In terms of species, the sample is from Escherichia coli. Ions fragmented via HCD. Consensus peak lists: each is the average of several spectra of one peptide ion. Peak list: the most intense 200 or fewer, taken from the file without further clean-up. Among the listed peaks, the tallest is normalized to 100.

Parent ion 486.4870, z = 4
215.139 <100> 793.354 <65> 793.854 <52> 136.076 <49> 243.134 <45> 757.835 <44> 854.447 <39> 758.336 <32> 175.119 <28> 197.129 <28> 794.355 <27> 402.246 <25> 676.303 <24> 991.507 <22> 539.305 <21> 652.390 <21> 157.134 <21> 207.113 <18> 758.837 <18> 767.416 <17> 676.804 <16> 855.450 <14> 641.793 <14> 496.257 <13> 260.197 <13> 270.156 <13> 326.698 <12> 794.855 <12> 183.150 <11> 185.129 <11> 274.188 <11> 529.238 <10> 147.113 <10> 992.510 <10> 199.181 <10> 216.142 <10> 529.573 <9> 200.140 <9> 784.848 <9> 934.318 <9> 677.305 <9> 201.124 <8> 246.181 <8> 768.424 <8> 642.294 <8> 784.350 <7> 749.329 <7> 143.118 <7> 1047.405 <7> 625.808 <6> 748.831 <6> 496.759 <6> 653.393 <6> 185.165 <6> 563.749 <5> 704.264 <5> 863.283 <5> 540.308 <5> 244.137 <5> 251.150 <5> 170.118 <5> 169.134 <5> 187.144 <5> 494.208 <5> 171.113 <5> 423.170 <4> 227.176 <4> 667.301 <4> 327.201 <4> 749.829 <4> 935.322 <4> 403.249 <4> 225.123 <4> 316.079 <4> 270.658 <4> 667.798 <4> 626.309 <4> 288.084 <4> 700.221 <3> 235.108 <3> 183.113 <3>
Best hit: IEIAYCGVCHSDLHQVR
Estimated confidence: 65%
Also possible: IEIAYCGVCHSDIHQVR - 35%
Ions assigned (first sequence):
* 175.119 = y1
* 274.188 = y2
* 402.246 = y3
* 539.305 = y4
* 270.156 = y4^2
* 652.390 = y5
* 326.698 = y5^2
* 767.416 = y6
* 854.447 = y7
* 991.507 = y8
* 496.257 = y8^2
* 625.808 = y11^2
* 243.134 = b2
* 225.123 = b2-H2O
* 215.139 = a2
* 157.134 = int(IA-CO)
* 185.129 = int(IA)
* 207.113 = int(AY-CO)
* 235.108 = int(AY)
* 251.150 = int(LH)
* 423.170 = int(YCGV)
* 136.076 = imm. Y
* 216.142 = a2+i
* 244.137 = b2+i
* 270.658 = y4^2+i
* 327.201 = y5^2+i
* 403.249 = y3+i
* 496.759 = y8^2+i
* 540.308 = y4+i
* 626.309 = y11^2+i
* 653.393 = y5+i
* 768.424 = y6+i
* 855.450 = y7+i
* 992.510 = y8+i